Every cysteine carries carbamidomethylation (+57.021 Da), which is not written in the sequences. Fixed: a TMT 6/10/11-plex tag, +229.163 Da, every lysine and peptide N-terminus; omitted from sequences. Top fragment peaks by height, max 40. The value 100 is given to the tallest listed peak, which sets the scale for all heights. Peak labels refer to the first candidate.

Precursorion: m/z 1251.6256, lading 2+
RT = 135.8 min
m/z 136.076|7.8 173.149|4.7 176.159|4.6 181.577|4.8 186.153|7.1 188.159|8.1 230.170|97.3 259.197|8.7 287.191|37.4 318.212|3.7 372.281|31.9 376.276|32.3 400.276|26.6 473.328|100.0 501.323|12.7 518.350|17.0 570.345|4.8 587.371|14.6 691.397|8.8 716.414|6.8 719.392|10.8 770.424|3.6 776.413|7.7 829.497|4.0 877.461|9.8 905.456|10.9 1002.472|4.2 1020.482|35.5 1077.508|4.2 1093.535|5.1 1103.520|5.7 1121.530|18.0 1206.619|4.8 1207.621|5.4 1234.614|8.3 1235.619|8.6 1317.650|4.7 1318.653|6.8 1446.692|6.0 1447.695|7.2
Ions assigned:
- immonium Y, 136.076
- cleaved tag, 230.170
- a(1), 259.197
- b(1), 287.191
- a(2), 372.281
- y(1), 376.276
- b(2), 400.276
- y(2), 473.328
- b(3), 501.323
- y(3)-NH3, 570.345
- y(3), 587.371
- a(4), 691.397
- y(4), 716.414
- b(4), 719.392
- b(5), 776.413
- y(5), 829.497
- a(6), 877.461
- b(6), 905.456
- b(7)-H2O, 1002.472
- b(7), 1020.482
- a(8), 1093.535
- b(8)-H2O, 1103.520
- b(8), 1121.530
- a(9), 1206.619
- a(9) M+1, 1207.621
- b(9), 1234.614
- b(9) M+1, 1235.619
- b(10)-CH4SO, 1317.650
- b(10)-CH4SO M+1, 1318.653
- b(11)-CH4SO, 1446.692
- b(11)-CH4SO M+1, 1447.695
Match: GITW[Dioxidation]GEDTLM[Oxidation]EYLENPK
P(correct): 0.90
Other candidates: none close
Modified residues: dioxidation on W4 and oxidation on M10
Elemental formula: C105[13C]8H174N22[15N]2O37S
Calculated monoisotopic mass: 2501.2402 Da
Mass error: -1.4 ppm
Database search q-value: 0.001
Taxon: Mus musculus
Residues whose order the peaks leave open: M10-Y12

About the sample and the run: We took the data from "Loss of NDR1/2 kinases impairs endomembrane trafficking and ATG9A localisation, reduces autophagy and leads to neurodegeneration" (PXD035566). Taxonomy: Mus musculus. Enzyme: trypsin. Peptides were fragmented with HCD and the spectra were recorded on Orbitrap Eclipse.